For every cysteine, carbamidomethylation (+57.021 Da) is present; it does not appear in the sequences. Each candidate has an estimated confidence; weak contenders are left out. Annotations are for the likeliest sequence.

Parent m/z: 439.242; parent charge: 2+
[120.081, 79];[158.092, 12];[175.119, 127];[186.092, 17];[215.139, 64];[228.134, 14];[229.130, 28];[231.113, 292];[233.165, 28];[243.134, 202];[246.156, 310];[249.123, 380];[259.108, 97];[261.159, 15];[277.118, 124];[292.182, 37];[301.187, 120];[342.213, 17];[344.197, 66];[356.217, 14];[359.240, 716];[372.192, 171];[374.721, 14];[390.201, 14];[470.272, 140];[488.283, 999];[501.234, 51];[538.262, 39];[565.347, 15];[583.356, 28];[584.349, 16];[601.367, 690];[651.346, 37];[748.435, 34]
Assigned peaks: y1 +R = 175.119; y2 +A = 246.156; y3 +L = 359.240; y4 +E = 488.283; y5 +L = 601.367; y5^2 = 301.187; y6 +F = 748.435; y6^2 = 374.721; b2 +EF = 277.118; b3 +L = 390.201; y1-NH3 = 158.092; y2-NH3 = 229.130; y3-NH3 = 342.213; y4-H2O = 470.272; y5-H2O = 583.356; y5-H2O^2 = 292.182; b2-H2O = 259.108; b3-H2O = 372.192; b4-H2O = 501.234; a2 = 249.123; int LE-CO = 215.139; int FL-CO = 233.165; int LE = 243.134; int FL = 261.159; int LEL = 356.217; immonium F = 120.081
Candidate: EFLELAR (confident, 99%)
PTMs: none
Chemical formula: C40H64N10O12
Calculated monoisotopic mass: 876.4705 Da
Matched intensity: 90%
Bond coverage: 6 of 6

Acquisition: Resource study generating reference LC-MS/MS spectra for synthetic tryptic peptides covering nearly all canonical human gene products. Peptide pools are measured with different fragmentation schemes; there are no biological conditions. Method used for fragmentation: HCD. Material: synthetic peptides.